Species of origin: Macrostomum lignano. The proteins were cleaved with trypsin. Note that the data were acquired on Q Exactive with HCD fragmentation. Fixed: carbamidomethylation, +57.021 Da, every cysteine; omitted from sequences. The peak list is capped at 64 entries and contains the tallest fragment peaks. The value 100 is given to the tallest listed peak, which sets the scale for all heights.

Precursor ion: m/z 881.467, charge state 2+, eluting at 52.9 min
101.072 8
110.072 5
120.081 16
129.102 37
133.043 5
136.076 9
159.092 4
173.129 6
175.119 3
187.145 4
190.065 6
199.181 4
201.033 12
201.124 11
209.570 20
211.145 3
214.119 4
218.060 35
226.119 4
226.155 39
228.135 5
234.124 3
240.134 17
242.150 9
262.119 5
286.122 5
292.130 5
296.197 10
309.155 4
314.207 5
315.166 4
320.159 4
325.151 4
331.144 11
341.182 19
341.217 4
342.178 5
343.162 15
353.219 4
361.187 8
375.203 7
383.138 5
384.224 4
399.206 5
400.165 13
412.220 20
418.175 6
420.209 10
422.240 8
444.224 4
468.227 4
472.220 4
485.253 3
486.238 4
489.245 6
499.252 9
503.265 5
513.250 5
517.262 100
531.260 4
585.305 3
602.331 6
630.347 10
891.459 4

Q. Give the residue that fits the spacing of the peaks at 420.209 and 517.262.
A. Gap of 97.053 observed, consistent with residue mass 97.053 for proline (P).

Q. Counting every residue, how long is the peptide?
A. It has 16 residues.

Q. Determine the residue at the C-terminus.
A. That is serine (S).

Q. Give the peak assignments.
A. 420.209 = y4; 517.262 = y5; 630.347 = y6; 891.459 = y8; 218.060 = b2; 331.144 = b3; 418.175 = b4; 531.260 = b5; 499.252 = y5-H2O; 400.165 = b4-H2O; 513.250 = b5-H2O; 190.065 = a2; 503.265 = a5; 296.197 = int(LSL-H2O); 314.207 = int(LSL); 315.166 = int(KDA); 341.182 = int(PKD); 341.217 = int(LQV); 342.178 = int(QVN); 361.187 = int(VNF); 375.203 = int(NFI); 412.220 = int(PKDA); 489.245 = int(QVNF); 101.072 = Q immonium; 120.081 = F immonium; 133.043 = C(cam) immonium

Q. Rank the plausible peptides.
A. GCLSLLQVNFIPKDAS
Confidence in the match: 99%

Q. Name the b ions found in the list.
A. b2, b3, b4 and b5.

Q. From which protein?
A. VWFD domain-containing protein (A0A1I8H5S9), residues 534 to 549 (shared; other genes: 3).